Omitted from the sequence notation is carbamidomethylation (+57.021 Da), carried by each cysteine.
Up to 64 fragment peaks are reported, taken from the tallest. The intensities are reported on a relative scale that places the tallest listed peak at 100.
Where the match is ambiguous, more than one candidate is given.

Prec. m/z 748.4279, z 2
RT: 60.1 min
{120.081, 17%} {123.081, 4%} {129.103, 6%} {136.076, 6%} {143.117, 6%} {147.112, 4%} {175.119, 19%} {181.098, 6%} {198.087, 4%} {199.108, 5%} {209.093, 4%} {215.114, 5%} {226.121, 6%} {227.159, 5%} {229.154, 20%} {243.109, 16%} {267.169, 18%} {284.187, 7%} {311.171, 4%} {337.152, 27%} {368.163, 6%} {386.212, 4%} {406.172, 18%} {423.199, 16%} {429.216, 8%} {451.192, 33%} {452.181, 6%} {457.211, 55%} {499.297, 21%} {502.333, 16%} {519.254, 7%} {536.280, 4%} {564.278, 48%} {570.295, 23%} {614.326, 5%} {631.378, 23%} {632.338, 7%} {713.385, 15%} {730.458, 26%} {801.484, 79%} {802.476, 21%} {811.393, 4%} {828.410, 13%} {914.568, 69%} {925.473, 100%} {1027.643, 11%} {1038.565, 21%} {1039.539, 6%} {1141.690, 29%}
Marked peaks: 801.48 y7, 914.57 y8, 564.28 b5-H2O, 451.19 b4-H2O, 1141.69 y10, 337.15 b3-H2O, 631.38 y5, 175.12 y1, 243.11 int(QN), 502.33 y4, 1027.64 y9, 452.18 b4-NH3, 199.11 a2, 215.11 int(QN-CO), 209.09 b2-H2O
Sequence: EPQNLLAVETLLR - 99%
Modified residues: none; Precursor error: +0.4 ppm; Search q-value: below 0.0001; Taxon: Myxococcus xanthus; Neutral mass: 1494.841 Da; Stretches of unproven order: E1-Q3, A7-V8, T10-L12

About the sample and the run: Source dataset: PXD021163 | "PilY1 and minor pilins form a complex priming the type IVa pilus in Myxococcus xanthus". Sample source (organism): Myxococcus xanthus DK 1622. Experimental condition: strain: DK1622 derivative. Proteins were digested with trypsin. Tandem mass spectra were obtained on Q Exactive.